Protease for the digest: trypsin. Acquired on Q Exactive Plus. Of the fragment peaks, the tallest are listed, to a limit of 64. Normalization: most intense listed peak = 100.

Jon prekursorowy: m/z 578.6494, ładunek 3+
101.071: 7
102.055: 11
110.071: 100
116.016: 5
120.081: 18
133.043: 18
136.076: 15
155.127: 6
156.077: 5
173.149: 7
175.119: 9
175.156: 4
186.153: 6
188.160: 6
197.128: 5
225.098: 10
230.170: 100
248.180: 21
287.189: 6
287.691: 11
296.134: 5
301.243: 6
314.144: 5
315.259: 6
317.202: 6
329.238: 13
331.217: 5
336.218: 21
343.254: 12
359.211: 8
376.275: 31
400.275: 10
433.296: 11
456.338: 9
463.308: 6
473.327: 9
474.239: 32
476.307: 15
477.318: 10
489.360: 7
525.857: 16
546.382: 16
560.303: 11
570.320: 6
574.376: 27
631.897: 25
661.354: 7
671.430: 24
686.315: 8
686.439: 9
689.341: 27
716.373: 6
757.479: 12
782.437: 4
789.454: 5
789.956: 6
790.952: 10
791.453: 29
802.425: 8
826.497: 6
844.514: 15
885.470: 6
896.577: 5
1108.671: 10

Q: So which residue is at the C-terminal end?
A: Lysine, symbol K.

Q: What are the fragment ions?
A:
376.275  y1
477.318  y2
574.376  y3
287.691  y3++
671.430  y4
336.218  y4++
287.189  b1
400.275  b2
560.303  b3
689.341  b4
802.425  b5
885.470  b6-H2O
661.354  a4
102.055  imm(E)
133.043  imm(C(cam))
230.170  whole tag

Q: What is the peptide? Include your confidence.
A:
  [+229.1629]-GLC[+57.0215]ELTC[+57.0215]PPTK[+229.1629] [confident]

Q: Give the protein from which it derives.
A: Mucin 5AC, oligomeric mucus/gel-forming (A0A9L0SP35), residues 1111 to 1121.